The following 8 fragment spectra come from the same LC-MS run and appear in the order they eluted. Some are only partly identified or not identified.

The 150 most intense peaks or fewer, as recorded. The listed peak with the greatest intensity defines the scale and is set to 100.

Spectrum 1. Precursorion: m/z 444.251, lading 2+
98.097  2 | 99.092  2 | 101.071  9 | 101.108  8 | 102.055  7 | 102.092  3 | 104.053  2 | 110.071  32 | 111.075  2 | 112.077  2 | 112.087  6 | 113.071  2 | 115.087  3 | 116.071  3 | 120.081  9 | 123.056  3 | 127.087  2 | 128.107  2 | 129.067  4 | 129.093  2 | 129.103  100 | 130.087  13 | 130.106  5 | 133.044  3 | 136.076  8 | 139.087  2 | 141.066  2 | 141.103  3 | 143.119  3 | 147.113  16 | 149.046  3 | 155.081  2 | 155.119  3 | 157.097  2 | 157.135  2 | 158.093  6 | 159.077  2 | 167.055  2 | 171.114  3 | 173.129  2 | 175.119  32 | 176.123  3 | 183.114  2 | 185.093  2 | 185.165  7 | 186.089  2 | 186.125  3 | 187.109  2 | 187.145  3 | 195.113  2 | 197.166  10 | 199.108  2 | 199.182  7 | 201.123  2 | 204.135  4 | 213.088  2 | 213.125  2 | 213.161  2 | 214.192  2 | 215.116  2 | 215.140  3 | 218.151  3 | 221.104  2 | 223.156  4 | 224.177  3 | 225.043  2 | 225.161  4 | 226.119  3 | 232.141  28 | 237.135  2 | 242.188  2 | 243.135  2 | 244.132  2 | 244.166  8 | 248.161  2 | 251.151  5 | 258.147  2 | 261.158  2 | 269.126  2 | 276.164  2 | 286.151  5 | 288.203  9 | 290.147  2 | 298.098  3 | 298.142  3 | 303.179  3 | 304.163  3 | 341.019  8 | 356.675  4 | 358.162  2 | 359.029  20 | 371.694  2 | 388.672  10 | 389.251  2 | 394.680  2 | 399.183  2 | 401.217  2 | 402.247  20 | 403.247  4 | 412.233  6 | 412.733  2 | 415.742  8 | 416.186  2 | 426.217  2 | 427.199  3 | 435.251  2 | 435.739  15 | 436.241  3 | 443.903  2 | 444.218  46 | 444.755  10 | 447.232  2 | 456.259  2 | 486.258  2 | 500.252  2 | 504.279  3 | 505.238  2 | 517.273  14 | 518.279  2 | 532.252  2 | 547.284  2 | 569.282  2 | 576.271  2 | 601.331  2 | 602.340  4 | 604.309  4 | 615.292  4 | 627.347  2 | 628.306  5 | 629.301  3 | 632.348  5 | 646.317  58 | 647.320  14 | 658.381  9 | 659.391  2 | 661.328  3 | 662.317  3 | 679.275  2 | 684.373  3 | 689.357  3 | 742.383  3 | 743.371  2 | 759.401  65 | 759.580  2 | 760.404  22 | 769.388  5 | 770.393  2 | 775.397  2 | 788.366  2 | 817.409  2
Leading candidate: KLEDVQR [high, 98%]
Identified fragments:
759.401 → y6
646.317 → y5
175.119 → y1
760.404 → y6 M+1
402.247 → y3
435.739 → prec-NH3(2+)
517.273 → y4
647.320 → y5 M+1
101.071 → imm Q
101.108 → a1
102.055 → imm E
158.093 → y1-NH3
112.087 → imm R-NH3
286.151 → y2-NH3
628.306 → y5-H2O
403.247 → y3 M+1
225.161 → b2-NH3
436.241 → prec-NH3(2+) M+1
224.177 → b2-H2O
176.123 → y1 M+1
303.179 → y2
518.279 → y4 M+1
358.162 → int. LED
500.252 → y4-NH3
242.188 → b2
486.258 → b4
214.192 → a2
435.251 → prec-H2O(2+)
371.694 → y6-NH3(2+)

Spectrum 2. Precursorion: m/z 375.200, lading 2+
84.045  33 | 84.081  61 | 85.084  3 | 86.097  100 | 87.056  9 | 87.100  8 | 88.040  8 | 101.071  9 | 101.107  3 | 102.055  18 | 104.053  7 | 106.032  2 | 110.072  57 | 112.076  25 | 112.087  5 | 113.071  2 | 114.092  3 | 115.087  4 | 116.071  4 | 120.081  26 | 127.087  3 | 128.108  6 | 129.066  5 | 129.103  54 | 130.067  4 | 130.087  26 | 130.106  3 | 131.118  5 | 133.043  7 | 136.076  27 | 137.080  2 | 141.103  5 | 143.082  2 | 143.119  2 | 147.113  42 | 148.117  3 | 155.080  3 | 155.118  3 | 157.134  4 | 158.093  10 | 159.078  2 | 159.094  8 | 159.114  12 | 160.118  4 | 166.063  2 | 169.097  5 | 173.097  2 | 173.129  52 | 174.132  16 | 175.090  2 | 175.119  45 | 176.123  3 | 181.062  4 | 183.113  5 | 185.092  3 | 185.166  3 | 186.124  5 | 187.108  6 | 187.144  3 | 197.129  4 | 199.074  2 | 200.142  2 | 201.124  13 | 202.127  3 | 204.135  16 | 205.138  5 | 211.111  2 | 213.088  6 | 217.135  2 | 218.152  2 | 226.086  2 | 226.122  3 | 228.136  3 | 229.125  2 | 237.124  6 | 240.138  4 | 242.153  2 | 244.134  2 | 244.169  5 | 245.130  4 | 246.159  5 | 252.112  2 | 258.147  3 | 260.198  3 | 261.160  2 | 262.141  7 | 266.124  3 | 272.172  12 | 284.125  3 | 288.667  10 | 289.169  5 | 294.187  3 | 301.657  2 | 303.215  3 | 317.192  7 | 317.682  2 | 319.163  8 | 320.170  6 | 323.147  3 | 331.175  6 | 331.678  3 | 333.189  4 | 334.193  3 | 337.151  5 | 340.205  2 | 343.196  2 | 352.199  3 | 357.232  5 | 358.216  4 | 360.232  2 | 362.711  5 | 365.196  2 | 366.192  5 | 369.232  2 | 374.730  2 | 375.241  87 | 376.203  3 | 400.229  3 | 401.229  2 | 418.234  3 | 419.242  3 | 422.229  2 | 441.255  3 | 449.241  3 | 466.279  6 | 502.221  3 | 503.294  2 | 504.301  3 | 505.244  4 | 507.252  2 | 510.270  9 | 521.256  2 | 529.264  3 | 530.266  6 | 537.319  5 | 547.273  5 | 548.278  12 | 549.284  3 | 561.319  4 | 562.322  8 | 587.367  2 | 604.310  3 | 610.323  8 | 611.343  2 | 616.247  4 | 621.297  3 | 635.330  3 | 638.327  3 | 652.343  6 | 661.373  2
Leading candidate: unknown

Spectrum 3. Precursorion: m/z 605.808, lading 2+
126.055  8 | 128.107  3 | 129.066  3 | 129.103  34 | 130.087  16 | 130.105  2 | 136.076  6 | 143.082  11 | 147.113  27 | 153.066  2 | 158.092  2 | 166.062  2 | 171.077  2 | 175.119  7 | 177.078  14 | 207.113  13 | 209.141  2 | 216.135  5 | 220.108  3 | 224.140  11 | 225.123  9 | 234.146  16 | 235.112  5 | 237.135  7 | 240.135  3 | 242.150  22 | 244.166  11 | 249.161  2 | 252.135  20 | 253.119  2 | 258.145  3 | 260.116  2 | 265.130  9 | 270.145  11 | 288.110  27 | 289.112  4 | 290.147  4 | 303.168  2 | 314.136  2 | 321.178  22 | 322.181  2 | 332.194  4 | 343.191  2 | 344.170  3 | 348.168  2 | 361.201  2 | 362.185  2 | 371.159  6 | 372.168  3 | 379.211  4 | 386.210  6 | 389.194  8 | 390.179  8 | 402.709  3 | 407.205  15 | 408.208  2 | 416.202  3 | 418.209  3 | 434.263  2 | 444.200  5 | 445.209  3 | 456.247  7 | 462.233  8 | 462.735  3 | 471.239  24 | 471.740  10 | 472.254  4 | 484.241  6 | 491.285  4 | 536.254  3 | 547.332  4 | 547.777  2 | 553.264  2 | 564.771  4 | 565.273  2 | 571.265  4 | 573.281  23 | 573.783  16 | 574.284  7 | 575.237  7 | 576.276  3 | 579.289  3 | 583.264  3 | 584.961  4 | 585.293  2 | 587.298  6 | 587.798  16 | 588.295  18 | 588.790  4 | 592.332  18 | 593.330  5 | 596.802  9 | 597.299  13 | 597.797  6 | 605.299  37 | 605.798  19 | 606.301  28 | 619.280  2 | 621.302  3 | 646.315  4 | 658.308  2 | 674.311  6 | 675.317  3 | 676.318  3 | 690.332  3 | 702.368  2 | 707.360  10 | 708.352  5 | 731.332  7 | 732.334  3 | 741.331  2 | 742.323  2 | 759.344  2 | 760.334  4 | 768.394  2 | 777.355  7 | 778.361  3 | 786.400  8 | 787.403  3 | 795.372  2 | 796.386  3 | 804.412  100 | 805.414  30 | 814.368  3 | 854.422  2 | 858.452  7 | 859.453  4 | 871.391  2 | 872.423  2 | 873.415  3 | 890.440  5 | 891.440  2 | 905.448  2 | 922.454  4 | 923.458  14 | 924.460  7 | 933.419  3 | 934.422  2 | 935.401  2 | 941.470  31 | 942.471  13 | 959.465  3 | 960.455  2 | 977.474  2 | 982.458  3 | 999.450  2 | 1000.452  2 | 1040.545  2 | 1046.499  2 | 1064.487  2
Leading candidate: not identified

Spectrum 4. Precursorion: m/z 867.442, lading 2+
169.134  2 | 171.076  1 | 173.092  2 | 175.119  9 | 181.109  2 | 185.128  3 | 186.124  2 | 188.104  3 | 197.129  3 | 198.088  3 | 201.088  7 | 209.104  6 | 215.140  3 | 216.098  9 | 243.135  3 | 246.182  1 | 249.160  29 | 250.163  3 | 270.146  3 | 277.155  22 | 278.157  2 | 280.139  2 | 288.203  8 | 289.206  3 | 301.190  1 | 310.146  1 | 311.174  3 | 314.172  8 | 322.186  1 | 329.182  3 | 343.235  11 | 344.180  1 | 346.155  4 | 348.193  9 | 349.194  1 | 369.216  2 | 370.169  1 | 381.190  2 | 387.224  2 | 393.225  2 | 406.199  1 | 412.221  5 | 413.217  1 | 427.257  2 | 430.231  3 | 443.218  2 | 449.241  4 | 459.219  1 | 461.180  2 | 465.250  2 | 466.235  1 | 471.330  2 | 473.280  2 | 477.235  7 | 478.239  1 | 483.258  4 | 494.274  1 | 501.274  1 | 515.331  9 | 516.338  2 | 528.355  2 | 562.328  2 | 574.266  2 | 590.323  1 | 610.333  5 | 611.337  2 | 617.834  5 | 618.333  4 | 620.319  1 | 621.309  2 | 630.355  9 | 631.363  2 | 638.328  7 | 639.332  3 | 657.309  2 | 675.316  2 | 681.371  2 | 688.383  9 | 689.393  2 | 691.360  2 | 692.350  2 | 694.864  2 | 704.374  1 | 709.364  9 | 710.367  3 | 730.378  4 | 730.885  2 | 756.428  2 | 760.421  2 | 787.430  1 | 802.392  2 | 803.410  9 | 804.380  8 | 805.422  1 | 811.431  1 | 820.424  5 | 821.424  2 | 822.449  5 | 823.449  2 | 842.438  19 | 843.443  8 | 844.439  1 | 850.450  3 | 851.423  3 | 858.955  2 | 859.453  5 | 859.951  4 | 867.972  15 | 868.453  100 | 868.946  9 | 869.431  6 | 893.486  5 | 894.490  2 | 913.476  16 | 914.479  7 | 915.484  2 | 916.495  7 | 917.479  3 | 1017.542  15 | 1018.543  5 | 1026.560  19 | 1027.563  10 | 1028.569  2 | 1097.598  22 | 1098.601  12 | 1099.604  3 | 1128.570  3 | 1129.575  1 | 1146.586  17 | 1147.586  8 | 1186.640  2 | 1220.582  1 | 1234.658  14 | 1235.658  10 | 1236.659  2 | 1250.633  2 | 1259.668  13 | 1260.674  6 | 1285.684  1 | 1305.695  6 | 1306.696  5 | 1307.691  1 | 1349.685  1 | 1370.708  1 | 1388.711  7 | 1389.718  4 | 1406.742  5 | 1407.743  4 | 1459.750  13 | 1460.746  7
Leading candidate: none found

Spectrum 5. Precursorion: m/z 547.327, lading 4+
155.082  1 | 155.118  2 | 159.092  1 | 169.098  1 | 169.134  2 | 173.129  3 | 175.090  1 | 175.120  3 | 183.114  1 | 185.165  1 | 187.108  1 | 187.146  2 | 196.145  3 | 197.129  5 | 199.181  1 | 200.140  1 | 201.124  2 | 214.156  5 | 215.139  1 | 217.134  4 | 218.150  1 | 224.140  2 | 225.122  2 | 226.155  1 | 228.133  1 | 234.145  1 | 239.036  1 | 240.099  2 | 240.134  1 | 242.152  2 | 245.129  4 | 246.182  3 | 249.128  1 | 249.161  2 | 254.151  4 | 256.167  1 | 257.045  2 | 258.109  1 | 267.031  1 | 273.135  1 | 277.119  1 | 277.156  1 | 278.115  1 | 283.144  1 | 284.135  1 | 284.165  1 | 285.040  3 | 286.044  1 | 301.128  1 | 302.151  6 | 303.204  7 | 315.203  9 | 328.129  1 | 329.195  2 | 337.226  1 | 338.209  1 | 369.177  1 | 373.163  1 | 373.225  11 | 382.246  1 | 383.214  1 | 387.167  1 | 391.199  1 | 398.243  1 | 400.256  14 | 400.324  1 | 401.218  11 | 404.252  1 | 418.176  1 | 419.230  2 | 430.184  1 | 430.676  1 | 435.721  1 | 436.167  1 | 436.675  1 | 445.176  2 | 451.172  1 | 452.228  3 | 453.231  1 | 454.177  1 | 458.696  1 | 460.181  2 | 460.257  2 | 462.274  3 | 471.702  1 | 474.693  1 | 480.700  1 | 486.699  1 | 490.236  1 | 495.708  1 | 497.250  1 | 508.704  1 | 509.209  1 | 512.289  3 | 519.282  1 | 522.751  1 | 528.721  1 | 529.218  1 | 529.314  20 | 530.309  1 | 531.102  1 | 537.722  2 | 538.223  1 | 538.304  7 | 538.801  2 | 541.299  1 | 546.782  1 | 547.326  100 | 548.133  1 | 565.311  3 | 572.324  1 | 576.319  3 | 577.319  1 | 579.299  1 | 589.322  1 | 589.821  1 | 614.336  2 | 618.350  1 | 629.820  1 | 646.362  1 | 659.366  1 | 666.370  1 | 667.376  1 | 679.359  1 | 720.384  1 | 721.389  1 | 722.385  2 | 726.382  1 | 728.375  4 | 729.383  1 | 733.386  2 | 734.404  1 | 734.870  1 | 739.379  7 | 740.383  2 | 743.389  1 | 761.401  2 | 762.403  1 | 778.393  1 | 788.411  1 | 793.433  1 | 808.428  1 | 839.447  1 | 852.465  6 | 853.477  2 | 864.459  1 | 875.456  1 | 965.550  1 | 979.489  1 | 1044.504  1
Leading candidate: no reliable match
Several fragments fit a peptide of similar m/z: QLLYNFPAK/2 at m/z 547.31, with y2 218.150, b2 242.152, y3 315.203, y4 462.274, y6 739.379, y7 852.465, y8 965.550

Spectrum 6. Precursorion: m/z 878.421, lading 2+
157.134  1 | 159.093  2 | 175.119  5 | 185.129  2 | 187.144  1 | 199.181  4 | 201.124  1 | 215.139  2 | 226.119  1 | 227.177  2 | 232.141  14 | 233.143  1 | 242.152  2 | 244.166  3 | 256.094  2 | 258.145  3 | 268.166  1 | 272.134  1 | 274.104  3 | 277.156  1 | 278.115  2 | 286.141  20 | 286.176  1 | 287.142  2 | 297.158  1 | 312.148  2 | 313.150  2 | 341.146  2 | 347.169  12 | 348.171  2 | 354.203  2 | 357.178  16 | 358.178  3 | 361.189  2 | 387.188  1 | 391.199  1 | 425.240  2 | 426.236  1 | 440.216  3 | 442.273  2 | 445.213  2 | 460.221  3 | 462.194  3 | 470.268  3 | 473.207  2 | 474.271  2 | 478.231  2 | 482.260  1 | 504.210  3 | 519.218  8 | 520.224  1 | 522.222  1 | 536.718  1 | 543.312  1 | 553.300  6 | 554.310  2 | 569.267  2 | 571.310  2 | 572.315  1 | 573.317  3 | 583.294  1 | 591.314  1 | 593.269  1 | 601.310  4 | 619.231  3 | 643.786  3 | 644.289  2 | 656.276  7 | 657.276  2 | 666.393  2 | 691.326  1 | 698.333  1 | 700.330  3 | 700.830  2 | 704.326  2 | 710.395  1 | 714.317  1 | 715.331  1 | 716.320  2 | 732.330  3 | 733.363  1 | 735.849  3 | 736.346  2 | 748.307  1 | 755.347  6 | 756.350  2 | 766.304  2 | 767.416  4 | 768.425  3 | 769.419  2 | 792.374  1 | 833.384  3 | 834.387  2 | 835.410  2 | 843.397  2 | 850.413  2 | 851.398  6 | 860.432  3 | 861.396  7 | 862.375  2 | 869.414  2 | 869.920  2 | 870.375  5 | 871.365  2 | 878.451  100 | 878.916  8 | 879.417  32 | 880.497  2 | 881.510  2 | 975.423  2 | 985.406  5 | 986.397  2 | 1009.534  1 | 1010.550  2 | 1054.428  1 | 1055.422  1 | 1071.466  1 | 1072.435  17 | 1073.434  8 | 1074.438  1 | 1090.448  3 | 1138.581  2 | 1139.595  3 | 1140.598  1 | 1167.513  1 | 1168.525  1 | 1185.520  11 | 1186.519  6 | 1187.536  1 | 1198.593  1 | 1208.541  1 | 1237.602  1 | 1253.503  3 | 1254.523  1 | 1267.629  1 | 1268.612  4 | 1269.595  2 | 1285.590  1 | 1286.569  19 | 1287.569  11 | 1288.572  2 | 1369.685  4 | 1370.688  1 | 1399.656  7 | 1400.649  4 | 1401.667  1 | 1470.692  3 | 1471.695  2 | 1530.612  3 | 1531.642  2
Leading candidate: no confident match

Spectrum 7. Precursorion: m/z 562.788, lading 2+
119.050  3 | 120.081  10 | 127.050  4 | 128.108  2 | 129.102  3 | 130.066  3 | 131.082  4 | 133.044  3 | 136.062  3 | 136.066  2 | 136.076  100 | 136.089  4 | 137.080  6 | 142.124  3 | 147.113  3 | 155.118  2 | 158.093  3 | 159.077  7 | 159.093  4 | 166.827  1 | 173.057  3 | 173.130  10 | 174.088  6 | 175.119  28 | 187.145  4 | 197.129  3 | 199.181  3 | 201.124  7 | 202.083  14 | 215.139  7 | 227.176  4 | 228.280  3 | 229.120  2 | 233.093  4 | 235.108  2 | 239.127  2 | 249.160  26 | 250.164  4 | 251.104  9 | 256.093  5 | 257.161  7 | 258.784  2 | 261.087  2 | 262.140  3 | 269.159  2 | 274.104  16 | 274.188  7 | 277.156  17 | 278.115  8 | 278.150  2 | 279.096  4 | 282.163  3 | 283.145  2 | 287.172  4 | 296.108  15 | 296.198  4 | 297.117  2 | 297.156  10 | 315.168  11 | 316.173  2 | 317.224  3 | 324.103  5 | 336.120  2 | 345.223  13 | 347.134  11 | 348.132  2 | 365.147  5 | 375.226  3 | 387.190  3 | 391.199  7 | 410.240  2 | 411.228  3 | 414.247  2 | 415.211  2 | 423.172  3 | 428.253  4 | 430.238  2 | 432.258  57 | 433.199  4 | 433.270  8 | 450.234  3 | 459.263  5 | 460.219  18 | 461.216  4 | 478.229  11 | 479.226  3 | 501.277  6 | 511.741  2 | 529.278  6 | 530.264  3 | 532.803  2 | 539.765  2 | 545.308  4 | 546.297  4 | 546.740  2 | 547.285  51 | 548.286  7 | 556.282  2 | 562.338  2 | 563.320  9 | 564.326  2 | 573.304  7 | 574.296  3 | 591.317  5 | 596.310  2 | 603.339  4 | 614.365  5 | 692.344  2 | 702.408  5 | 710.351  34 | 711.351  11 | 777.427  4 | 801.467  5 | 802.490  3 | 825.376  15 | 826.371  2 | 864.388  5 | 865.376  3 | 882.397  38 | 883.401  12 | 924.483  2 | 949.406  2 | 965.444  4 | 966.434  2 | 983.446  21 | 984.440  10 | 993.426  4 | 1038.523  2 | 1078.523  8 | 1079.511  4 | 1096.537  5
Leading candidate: C[Carbamidomethyl]YVVDILDK [low, 60%]
Identified fragments:
136.076 → imm Y
296.108 → a2
137.080 → imm Y M+1
801.467 → y7
702.408 → y6
324.103 → b2
603.339 → y5
375.226 → y3
133.044 → a1
423.172 → b3
147.113 → y1
262.140 → y2
129.102 → y1-H2O
Looks chimeric with: LYNSILTGDYDSAVR/3 at m/z 562.95, with y1 175.119, y2 274.188, b2 277.156, b3 391.199, y4 432.258, b4 478.229, y5 547.285, b5 591.317, y6 710.351, y7 825.376, y8 882.397, y9 983.446, y10 1096.537

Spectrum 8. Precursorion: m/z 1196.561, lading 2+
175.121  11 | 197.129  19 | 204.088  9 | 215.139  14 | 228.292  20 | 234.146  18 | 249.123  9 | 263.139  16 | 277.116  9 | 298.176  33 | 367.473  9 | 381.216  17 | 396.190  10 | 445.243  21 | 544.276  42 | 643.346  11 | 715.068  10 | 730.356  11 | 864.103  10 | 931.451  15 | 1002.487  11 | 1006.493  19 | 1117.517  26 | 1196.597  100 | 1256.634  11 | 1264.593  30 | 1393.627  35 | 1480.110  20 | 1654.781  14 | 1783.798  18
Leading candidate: none found
Several fragments fit a peptide of similar m/z: LTTFFENFEFDASNSVYFSK/2 at m/z 1197.05, with b2 215.139, y2 234.146, y3 381.216, y4 544.276, y5 643.346, y8 931.451, y9 1002.487, y10 1117.517, y11 1264.593, y12 1393.627

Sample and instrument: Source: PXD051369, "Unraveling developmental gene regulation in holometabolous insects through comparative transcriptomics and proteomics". Sample from Bombyx mori. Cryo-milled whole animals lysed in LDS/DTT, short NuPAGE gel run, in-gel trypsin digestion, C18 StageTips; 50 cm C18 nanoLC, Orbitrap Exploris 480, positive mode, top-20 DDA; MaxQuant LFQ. Conditions of this sample: material: whole animal; time: pupa, day 3 post-pupation; stage: pupa. Protease: trypsin. How were the spectra acquired? On Orbitrap Exploris 480, using HCD.